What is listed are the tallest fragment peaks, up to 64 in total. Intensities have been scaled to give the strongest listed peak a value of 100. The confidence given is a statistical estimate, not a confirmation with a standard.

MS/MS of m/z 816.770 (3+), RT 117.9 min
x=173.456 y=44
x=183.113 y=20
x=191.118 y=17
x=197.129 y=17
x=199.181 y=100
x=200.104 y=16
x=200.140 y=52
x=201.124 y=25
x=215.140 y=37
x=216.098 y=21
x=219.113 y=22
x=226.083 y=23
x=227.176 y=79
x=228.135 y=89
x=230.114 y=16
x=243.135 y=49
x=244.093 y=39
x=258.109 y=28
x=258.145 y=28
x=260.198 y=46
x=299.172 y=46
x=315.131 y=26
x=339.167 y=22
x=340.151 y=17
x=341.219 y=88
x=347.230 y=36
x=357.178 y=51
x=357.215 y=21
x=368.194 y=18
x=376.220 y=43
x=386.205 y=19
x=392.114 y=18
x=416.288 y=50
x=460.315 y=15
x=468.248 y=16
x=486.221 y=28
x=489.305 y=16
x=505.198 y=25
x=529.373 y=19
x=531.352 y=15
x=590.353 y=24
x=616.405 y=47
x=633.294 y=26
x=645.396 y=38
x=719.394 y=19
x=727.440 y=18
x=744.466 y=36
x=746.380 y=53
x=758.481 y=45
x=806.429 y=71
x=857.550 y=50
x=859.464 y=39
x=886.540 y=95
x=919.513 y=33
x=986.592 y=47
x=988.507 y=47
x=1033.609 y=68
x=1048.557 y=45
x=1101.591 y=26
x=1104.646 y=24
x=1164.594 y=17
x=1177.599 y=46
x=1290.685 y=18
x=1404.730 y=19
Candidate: LKDM[Oxidation]ELIELNEAFAAQSLGVIK 0.99
Molecular formula: C109H182N26O35S | Calculated mass: 2447.2982 Da | Matched intensity: 36% | Bonds covered: 14 of 21 | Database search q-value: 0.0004 | Residues the ladder does not order: L1-D3, M4-E5, N10-E11, G19-V20, I21-K22
Peak identities: 260.198 is y2, 416.288 is y4, 529.373 is y5, 616.405 is y6, 744.466 is y7, 886.540 is y9, 1033.609 is y10, 1104.646 is y11, 357.215 is b3, 633.294 is b5, 746.380 is b6, 859.464 is b7, 988.507 is b8, 1101.591 is b9, 727.440 is y7-NH3, 258.145 is internal SLG, 315.131 is internal NEA, 339.167 is internal ELN-H2O, 357.178 is internal ELN, 386.205 is internal QSLG, 392.114 is internal DM[Oxidation]E, 486.221 is internal ELNE, 505.198 is internal DM[Oxidation]EL

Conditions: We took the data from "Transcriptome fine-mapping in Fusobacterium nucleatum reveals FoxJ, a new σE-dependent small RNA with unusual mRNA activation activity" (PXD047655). The specimen is from Fusobacterium nucleatum subsp. nucleatum ATCC 23726. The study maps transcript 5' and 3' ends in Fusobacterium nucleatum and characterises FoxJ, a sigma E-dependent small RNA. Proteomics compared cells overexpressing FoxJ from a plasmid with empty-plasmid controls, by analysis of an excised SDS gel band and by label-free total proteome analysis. Experimental condition: strain: ATCC 23726; material: cells; genome: NZ_CP028109.1. Protein cleavage by trypsin. Instrument = Orbitrap Fusion; fragmentation = HCD.